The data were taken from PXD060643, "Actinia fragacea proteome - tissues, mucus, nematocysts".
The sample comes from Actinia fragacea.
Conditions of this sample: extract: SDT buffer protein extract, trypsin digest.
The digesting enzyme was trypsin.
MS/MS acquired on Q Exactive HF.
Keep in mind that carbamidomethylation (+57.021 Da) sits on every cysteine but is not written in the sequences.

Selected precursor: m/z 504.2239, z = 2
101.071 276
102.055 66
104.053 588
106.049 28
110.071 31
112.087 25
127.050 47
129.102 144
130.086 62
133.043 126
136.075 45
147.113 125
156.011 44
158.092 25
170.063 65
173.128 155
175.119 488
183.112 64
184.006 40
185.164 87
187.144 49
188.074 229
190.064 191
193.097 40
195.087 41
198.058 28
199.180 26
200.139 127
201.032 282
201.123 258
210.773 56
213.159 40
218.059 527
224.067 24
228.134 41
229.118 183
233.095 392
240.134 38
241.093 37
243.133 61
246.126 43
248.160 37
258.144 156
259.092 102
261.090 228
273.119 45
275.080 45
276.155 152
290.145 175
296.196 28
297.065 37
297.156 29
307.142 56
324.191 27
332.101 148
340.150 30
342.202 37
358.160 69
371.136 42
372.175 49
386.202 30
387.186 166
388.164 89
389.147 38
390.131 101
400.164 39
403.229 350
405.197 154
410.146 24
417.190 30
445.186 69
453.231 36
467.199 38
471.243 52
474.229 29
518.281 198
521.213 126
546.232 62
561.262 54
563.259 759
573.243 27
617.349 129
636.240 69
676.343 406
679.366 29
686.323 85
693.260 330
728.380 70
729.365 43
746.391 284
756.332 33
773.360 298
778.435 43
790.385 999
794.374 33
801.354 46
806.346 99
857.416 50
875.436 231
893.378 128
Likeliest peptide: GCNLCIDR (very high)
Modified residues: only the fixed ones
Chemical formula: C38H66N14O14S2
Theoretical neutral mass: 1006.4324 Da
Precursor mass error: +0.8 ppm
Matched intensity: 40%
Cleavages seen: 6 of 7
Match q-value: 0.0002
Protein: Uncharacterized protein ZK643.6-like (LOC116300132, A0A6P8I9R6)
Location: 150-157
Assigned peaks:
y6 790.385
y4 563.259
b2 218.059
y1 175.119
y5 676.343
y3 403.229
y6-NH3 773.360
a2 190.064
y2 290.145
y6-NH3²⁺ 387.186
b3 332.101
immonium C(cam) 133.043
internal CNL 388.164
b4 445.186
y4-NH3 546.232
y2-NH3 273.119
internal CID 389.147
y7-NH3²⁺ 467.199
y3-NH3 386.202
a4 417.190
immonium R-NH3 112.087
y1-NH3 158.092
Looks chimeric with: MEEVIEEK [z=2] - y1 147.113, b2 261.090, y2 276.155, b3 390.131, y3 405.197, y4 518.281, y5 617.349, y6 746.391, y7 875.436